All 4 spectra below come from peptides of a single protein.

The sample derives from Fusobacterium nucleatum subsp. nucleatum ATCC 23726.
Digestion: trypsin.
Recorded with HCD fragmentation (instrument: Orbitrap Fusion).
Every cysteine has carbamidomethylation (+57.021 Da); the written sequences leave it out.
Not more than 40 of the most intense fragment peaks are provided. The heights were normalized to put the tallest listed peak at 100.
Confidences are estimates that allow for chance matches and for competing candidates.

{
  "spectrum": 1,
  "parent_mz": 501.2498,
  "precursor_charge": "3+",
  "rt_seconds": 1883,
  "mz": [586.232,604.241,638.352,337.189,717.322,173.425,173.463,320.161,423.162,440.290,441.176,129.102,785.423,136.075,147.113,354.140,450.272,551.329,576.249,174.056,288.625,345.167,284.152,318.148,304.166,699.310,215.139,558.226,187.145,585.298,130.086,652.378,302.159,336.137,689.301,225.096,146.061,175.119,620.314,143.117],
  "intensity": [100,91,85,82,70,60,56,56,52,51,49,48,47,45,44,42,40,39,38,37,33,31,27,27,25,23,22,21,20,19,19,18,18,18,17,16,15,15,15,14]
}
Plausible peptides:
1) TDHSYIFSTIW(kyn)K (0.90)
Peak assignments:
  129.102 y1-H2O
  130.086 y1-NH3
  136.075 Imm-Y
  147.113 y1
  187.145 int TI-CO
  215.139 int TI
  304.166 int IW(kyn)
  320.161 y2-NH3
  336.137 b3-H2O
  337.189 y2
  354.140 b3
  423.162 b4-H2O
  441.176 b4
  450.272 y3
  551.329 y4
  586.232 b5-H2O
  604.241 b5
  638.352 y5
  699.310 b6-H2O
  717.322 b6
  785.423 y6

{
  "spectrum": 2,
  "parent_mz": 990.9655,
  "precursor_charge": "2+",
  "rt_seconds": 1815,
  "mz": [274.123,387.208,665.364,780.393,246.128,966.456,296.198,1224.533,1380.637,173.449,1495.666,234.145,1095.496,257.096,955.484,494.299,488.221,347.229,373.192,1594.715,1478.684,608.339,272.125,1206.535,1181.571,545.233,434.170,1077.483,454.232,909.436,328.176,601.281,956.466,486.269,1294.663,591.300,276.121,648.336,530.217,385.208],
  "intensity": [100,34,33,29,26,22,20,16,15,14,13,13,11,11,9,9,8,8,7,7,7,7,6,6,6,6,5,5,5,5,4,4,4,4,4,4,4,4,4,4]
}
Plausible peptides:
1) ICIVDGVEEGEN(deam)GNFLSK (0.99)
Peak assignments:
  234.145 y2
  246.128 a2
  272.125 int VDG
  274.123 b2
  347.229 y3
  373.192 int CIV
  385.208 int IVDG
  387.208 b3
  434.170 int N(deam)GNF
  486.269 b4
  488.221 int CIVD
  494.299 y4
  608.339 y5
  648.336 y6-NH3
  665.364 y6
  780.393 y7
  909.436 y8
  966.456 y9
  1077.483 y10-H2O
  1095.496 y10
  1206.535 y11-H2O
  1224.533 y11
  1380.637 y13
  1495.666 y14
  1594.715 y15

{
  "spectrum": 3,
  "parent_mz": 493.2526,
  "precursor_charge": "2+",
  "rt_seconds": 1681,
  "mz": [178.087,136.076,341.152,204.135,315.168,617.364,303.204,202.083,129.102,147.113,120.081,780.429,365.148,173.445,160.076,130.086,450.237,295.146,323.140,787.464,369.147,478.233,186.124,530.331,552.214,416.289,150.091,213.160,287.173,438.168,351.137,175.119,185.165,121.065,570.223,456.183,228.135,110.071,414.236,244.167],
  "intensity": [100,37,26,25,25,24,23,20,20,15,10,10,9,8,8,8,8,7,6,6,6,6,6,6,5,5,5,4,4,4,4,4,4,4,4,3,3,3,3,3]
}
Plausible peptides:
1) (ac)-YYSNIVGK (0.90)
Peak assignments:
  129.102 y1-H2O
  130.086 y1-NH3
  136.076 Imm-Y
  147.113 y1
  178.087 a1
  185.165 int IV-CO
  186.124 y2-H2O
  202.083 int SN
  204.135 y2
  213.160 int IV
  228.135 int NI
  303.204 y3
  315.168 int SNI
  341.152 a2
  351.137 b2-H2O
  365.148 int YSN
  369.147 b2
  414.236 int SNIV
  416.289 y4
  438.168 b3-H2O
  456.183 b3
  478.233 int YSNI
  530.331 y5
  552.214 b4-H2O
  570.223 b4
  617.364 y6
  780.429 y7

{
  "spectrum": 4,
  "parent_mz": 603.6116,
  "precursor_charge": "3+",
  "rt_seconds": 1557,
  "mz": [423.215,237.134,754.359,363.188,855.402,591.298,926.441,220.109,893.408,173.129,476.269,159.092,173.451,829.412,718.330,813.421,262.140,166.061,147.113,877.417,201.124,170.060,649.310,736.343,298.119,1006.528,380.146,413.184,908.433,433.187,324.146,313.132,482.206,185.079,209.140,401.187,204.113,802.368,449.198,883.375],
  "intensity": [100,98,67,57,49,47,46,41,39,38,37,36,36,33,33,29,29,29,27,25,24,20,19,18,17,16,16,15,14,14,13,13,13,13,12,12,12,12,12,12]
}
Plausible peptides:
1) VHWPESM(ox)ATYDITDK (0.99)
Peak assignments:
  147.113 y1
  159.092 Imm-W
  209.140 a2
  237.134 b2
  262.140 y2
  324.146 int HW
  363.188 y3
  380.146 int TYD
  413.184 int WPE
  423.215 b3
  433.187 b7-H2O^2
  476.269 y4
  591.298 y5
  649.310 b5
  718.330 b6-H2O
  736.343 b6
  754.359 y6
  855.402 y7
  883.375 b7
  908.433 y8-H2O
  926.441 y8

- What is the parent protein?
  Metallo-beta-lactamase domain protein (fprA, D5RFV7).

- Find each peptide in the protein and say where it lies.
  ICIVDGVEEGENGNFLSK (46-63), VHWPESMATYDITDK (147-161), YYSNIVGK (196-203), TDHSYIFSTIWK (293-304).

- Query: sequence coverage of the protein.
  Coverage by residue: 53 of 403 (13%).